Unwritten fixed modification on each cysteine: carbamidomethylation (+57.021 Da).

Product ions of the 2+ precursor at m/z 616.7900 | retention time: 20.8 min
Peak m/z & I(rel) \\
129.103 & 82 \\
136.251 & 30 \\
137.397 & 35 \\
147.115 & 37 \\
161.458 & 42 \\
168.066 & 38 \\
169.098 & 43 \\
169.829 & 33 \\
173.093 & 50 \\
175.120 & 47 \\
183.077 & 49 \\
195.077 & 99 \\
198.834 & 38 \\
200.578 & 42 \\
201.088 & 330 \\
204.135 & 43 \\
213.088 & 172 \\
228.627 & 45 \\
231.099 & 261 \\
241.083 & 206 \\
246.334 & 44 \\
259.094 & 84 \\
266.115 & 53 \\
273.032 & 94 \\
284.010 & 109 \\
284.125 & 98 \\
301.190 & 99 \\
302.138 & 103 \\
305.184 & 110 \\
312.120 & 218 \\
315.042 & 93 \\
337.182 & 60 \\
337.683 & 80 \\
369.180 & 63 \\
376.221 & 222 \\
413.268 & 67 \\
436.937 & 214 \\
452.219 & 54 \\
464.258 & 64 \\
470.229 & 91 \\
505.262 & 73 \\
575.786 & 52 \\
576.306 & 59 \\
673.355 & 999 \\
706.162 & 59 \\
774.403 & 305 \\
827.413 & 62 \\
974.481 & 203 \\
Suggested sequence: EEAETPAEATGK, high
Monoisotopic mass: 1231.5568 Da; Bonds covered: 9 of 11; From protein: Protein KRI1 homolog (KRI1, Q8N9T8); Residues: 593-604; Species: Homo sapiens; Measured neutral mass: 1231.565 Da; Order not shown by the fragments: A3-E4
Annotation:
673.36  y7
201.09  int. EA
774.40  y8
231.10  a2
376.22  y4
312.12  b3-H2O
241.08  b2-H2O
974.48  y10
305.18  y3
302.14  a3
470.23  int. PAEAT
259.09  b2
129.10  y1-H2O
505.26  y5
369.18  int. PAEA
337.18  y7++
576.31  y6
173.09  int. AT
183.08  int. EA-H2O
204.14  y2
169.10  int. PA
147.12  y1

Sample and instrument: The sample was taken from Homo sapiens. The protease here was trypsin. Note that fragmentation was by HCD.